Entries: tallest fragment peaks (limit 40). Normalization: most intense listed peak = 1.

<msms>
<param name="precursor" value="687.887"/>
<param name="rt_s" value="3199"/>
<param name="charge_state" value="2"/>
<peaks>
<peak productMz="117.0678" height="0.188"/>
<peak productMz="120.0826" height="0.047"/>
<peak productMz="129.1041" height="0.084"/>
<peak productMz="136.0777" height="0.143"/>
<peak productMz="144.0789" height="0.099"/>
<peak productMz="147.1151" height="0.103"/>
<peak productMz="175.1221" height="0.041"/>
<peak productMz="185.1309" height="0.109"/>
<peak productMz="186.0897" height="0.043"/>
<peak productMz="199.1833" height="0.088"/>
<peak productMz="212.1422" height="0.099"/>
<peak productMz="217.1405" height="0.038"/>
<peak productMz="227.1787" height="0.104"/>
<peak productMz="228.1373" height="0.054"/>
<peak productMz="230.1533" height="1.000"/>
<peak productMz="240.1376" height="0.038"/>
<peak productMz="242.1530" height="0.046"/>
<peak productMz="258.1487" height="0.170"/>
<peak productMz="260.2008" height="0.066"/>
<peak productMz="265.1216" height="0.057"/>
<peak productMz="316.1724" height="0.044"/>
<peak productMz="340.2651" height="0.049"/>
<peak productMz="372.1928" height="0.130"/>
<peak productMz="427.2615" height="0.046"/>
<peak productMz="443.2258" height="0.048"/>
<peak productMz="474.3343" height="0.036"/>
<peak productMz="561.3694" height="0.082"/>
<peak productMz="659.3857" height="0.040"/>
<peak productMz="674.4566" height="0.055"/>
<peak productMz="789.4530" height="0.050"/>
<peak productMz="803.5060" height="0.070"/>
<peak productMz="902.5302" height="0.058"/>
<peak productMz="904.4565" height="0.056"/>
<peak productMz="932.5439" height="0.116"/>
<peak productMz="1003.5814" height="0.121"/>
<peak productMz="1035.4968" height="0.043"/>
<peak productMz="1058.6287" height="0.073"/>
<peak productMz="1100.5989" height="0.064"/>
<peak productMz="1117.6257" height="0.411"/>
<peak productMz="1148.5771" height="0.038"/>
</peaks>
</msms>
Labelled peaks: 117.0678: a1, 129.1041: y1-H2O, 147.1151: y1, 186.0897: internal-NA, 199.1833: internal-II-CO, 227.1787: internal-II, 228.1373: internal-IN, 230.1533: a2, 240.1376: b2-H2O, 258.1487: b2, 260.2008: y2, 372.1928: b3, 474.3343: y4, 561.3694: y5, 674.4566: y6, 803.5060: y7, 932.5439: y8, 1003.5814: y9, 1100.5989: y10-NH3, 1117.6257: y10
Best match: (cam)-SINAEEISTIIK
Confidence: 50%
Measured neutral mass: 1373.759 Da

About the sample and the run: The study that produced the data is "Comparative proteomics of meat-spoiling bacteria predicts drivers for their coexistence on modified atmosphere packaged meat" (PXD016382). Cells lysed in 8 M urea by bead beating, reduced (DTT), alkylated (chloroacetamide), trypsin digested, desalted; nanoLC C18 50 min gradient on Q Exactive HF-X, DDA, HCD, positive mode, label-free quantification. Recorded for this sample: material: bacterial cells; medium: meat simulation medium; time: exponential growth phase. Protease for the digest: trypsin. Setup: Q Exactive HF-X, HCD.